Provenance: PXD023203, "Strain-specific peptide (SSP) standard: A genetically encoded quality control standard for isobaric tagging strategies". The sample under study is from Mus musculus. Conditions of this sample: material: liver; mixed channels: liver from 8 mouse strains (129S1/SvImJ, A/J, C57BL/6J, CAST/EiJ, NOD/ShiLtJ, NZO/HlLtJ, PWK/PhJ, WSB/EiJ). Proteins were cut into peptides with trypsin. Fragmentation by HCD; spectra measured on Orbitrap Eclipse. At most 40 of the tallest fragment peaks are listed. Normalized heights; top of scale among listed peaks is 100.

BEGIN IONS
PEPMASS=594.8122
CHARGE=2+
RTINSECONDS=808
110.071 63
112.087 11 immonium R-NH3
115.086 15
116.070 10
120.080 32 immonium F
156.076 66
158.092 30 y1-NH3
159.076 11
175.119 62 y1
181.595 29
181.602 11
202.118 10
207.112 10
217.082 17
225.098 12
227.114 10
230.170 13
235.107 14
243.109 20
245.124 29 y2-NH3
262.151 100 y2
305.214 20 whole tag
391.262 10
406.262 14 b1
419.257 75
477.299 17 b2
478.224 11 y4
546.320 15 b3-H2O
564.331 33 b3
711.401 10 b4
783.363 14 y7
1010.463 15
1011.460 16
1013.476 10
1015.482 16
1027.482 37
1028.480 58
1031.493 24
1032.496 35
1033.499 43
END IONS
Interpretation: [+304.2071]-TASFSESR
Est. probability: 0.99
PTMs: a TMTpro tag on the N-terminus; Chemical formula: C44[13C]7H82N12[15N]2O18; Theoretical neutral mass: 1187.6107 Da; Explained intensity: 38%; Bonds covered: 6 of 7; Protein match: ATP-citrate synthase (Acly, Q91V92); Precursor neutral mass: 1187.610 Da; Stretches of unproven order: S5-E6